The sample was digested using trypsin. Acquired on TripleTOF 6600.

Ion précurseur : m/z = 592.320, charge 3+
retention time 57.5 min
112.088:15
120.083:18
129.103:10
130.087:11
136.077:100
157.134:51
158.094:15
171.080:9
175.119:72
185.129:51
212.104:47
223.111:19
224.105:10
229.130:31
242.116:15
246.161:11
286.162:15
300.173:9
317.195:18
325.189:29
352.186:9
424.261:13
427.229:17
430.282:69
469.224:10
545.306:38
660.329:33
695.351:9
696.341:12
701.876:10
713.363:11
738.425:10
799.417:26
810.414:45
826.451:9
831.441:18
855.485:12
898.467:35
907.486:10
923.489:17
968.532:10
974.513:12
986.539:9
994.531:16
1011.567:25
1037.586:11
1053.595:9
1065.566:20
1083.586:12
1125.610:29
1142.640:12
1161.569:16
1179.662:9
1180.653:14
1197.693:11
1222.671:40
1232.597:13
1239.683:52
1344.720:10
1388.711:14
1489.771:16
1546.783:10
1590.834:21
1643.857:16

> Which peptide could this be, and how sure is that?
IATSYPNLVRDDLAAR [secure]

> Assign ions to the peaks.
112.088 Imm-R-NH3
136.077 Imm-Y
157.134 a2
158.094 y1-NH3
175.119 y1
185.129 b2
212.104 internal PN
229.130 y2-NH3
317.195 y3
325.189 internal PNL
430.282 y4
545.306 y5
660.329 y6
701.876 y12++
799.417 y7-NH3
831.441 y15++
898.467 y8-NH3
1011.567 y9-NH3
1125.610 y10-NH3
1142.640 y10
1222.671 y11-NH3
1239.683 y11
1489.771 y13
1590.834 y14
1643.857 y15-H2O